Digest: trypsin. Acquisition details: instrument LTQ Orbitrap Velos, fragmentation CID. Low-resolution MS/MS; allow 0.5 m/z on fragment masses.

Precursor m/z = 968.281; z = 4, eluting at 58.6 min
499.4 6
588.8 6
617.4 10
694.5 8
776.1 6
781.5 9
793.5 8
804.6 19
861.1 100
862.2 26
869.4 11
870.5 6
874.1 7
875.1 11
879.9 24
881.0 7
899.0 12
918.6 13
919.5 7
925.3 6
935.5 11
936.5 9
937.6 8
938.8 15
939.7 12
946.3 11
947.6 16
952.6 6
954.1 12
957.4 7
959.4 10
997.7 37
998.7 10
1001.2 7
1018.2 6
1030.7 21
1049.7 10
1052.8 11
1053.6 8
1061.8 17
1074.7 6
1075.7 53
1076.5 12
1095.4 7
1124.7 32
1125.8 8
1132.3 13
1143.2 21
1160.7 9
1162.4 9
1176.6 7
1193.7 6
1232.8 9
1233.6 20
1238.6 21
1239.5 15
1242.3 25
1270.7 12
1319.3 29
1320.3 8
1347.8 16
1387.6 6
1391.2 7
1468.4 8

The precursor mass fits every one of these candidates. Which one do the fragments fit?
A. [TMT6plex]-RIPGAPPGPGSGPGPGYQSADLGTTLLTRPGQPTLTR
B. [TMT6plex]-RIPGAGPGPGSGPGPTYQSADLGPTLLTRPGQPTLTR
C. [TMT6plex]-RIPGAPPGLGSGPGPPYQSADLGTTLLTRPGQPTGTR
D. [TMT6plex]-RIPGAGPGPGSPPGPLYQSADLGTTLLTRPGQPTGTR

Choice B, [TMT6plex]-RIPGAGPGPGSGPGPTYQSADLGPTLLTRPGQPTLTR. b and y ions matched in the spectrum: 12 for A, 43 for B, 12 for C and 14 for D.

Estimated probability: 0.99
Peak assignments:
  869.4 y(8)
  776.1 y(14)²⁺
  804.6 y(15)²⁺
  861.1 y(16)²⁺
  954.1 y(18)²⁺
  997.7 y(19)²⁺
  1061.8 y(20)²⁺
  1143.2 y(21)²⁺
  1193.7 y(22)²⁺
  1242.3 y(23)²⁺
  1270.7 y(24)²⁺
  1319.3 y(25)²⁺
  879.9 y(25)³⁺
  1347.8 y(26)²⁺
  899.0 y(26)³⁺
  1391.2 y(27)²⁺
  1468.4 y(29)²⁺
  1030.7 y(31)³⁺
  1049.7 y(32)³⁺
  1124.7 y(35)³⁺
  1162.4 y(36)³⁺
  499.4 b(2)
  781.5 b(6)
  935.5 b(8)
  1176.6 b(11)
  588.8 b(11)²⁺
  1233.6 b(12)
  617.4 b(12)²⁺
  1387.6 b(14)
  694.5 b(14)²⁺
  793.5 b(16)²⁺
  875.1 b(17)²⁺
  938.8 b(18)²⁺
  1018.2 b(20)²⁺
  1075.7 b(21)²⁺
  1132.3 b(22)²⁺
  1160.7 b(23)²⁺
  1232.8 b(36)³⁺
  918.6 b(8)-NH3 or y(17)²⁺
  1052.8 b(31)³⁺ or y(20)-H2O²⁺
  870.5 y(8) M+1
  936.5 b(8) M+1